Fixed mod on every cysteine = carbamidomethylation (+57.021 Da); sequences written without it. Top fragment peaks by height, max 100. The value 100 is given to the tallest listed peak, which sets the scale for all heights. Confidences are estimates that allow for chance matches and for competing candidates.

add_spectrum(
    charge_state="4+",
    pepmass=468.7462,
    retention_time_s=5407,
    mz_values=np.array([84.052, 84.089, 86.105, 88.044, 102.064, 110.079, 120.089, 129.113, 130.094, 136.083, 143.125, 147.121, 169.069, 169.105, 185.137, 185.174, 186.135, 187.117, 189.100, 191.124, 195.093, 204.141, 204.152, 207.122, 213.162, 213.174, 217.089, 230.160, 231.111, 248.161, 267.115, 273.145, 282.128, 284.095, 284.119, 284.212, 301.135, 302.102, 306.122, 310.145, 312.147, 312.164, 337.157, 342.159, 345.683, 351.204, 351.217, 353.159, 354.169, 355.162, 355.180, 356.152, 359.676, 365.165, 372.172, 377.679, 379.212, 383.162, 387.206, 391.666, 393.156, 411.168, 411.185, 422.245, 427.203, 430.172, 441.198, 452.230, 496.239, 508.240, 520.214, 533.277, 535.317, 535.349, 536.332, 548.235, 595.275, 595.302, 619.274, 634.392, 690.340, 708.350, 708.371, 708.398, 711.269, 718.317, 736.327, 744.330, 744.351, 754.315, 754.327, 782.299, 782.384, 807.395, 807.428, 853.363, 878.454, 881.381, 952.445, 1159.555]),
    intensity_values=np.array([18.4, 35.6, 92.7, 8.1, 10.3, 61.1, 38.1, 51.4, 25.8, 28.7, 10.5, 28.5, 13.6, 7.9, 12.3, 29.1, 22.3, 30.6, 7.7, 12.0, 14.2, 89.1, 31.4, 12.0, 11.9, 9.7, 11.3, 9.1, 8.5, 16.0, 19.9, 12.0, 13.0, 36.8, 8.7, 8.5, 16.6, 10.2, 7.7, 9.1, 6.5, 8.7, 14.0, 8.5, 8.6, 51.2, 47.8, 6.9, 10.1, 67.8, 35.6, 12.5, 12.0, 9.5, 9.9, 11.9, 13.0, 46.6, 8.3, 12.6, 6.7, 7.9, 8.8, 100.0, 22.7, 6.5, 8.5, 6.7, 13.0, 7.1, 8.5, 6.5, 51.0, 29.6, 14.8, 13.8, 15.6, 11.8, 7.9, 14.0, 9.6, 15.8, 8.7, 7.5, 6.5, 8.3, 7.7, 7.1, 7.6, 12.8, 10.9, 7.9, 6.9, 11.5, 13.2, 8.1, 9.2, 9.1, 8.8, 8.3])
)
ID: IVAYHESGHAVISEMTK, probability 90%
Mods: none
Precursor mass error: +16.5 ppm
Matched intensity: 7%
Cleavages seen: 8 of 16
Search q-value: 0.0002
Protein: ATP-dependent zinc metalloprotease FtsH (ftsH, P71408)
Location: 430-446
Species: Helicobacter pylori
Stretches of unproven order: I1-V2, A3-E6, S7-H9, E14-M15, T16-K17
Ion assignments:
| m/z | ion |
|---|---|
| 248.161 | y(2) +TK |
| 508.240 | y(4) +EM |
| 595.275 | y(5) +S |
| 708.350 | y(6) +I |
| 807.428 | y(7) +V |
| 878.454 | y(8) +A |
| 1159.555 | y(11) +SGH |
| 213.162 | b(2) +IV |
| 690.340 | y(6)-H2O |
| 345.683 | y(6)-H2O++ |
| 782.384 | b(7)-H2O |

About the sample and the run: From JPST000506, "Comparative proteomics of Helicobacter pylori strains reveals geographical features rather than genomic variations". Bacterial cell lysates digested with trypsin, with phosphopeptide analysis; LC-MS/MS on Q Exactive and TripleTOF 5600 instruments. Sample conditions: organism: Helicobacter pylori. The digesting enzyme was trypsin.